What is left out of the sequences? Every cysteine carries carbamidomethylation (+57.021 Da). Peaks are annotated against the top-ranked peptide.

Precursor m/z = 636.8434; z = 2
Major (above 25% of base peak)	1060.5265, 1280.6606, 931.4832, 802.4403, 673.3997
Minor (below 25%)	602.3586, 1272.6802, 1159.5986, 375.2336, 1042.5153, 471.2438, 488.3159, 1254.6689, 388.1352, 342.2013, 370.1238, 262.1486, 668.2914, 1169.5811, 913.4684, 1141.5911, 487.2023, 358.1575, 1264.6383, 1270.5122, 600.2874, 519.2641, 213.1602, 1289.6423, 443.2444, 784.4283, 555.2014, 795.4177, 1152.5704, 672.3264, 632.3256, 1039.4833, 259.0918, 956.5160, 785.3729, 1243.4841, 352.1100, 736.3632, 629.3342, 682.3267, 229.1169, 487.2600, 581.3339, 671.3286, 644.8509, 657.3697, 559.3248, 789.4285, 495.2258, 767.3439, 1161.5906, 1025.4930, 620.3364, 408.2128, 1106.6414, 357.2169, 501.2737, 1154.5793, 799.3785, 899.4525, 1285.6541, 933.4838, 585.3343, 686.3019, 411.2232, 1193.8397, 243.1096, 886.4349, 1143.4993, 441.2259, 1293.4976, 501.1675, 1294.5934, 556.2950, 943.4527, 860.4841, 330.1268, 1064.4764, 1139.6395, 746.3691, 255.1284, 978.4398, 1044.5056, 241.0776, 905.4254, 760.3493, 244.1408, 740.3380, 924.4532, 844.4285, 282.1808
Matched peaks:
m/z 262.1486: y2
m/z 375.2336: y3
m/z 488.3159: y4
m/z 602.3586: y5
m/z 673.3997: y6
m/z 802.4403: y7
m/z 931.4832: y8
m/z 1060.5265: y9
m/z 1159.5986: y10
m/z 213.1602: b2
m/z 342.2013: b3
m/z 471.2438: b4
m/z 600.2874: b5
m/z 671.3286: b6
m/z 785.3729: b7
m/z 244.1408: y2-H2O
m/z 585.3343: y5-NH3
m/z 784.4283: y7-H2O
m/z 913.4684: y8-H2O
m/z 1042.5153: y9-H2O
m/z 1141.5911: y10-H2O
m/z 767.3439: b7-H2O
m/z 1272.6802: precursor
m/z 229.1169: internal VE
m/z 259.0918: internal EE
m/z 330.1268: internal EEA
m/z 358.1575: internal VEE
m/z 370.1238: internal EEE-H2O
m/z 388.1352: internal EEE
m/z 487.2023: internal VEEE
Peptide candidates:
  LVEEEANLLSR (prob. 99%)
Modified residues: none; Elemental formula: C54H93N15O20; Precursor mass error: +0.1 ppm; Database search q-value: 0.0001; Protein: Microtubule cross-linking factor 2 (Mtcl2, E1U8D0); Residues: 450-460; Species: Mus musculus; Precursor neutral mass: 1271.672 Da

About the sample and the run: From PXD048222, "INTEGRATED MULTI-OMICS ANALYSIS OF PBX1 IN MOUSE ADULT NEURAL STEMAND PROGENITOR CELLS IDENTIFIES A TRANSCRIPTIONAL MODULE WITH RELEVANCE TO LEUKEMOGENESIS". Organism of origin: Mus musculus. Cleavage enzyme: trypsin. Tandem mass spectra were obtained on timsTOF Pro 2. Where isotope peaks gave a fragment's charge, it was converted to its singly charged m/z.